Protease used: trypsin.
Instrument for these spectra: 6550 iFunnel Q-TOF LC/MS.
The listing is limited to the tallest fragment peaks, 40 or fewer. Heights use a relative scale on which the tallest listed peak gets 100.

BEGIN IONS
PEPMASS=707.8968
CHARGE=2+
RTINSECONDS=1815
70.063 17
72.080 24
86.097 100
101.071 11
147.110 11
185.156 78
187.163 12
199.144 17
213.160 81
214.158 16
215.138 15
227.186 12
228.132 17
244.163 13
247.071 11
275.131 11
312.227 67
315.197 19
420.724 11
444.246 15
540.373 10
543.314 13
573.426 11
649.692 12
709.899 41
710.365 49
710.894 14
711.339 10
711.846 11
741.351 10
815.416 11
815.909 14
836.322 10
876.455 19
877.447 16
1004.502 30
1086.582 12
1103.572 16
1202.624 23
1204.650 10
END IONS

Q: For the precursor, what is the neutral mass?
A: 1413.779 Da, which is the difference m/z − 1.00728 multiplied by 2.

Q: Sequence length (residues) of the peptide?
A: 13 residues long.

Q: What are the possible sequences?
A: LVVVQDFAVEAPK, 99%

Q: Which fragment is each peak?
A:
y1 147.110
y2 244.163
y3 315.197
y4 444.246
y5 543.314
y8 876.455
y9 1004.502
y10 1103.572
y11 1202.624
b2 213.160
b3 312.227
VV internal 199.144
VQ internal 228.132
Imm-P 70.063
Imm-V 72.080
Imm-L/I 86.097
Imm-Q 101.071

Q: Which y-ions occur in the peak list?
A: y1, y2, y3, y4, y5, y8, y9, y10 and y11.

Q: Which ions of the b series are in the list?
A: b2 and b3.

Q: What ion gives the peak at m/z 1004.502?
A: m/z 1004.502 is identified as y9, representing the last 9 residues (QDFAVEAPK), charge 1+.

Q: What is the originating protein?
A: Large ribosomal subunit protein uL4 (rplD, Q88QN4), residues 117 to 129.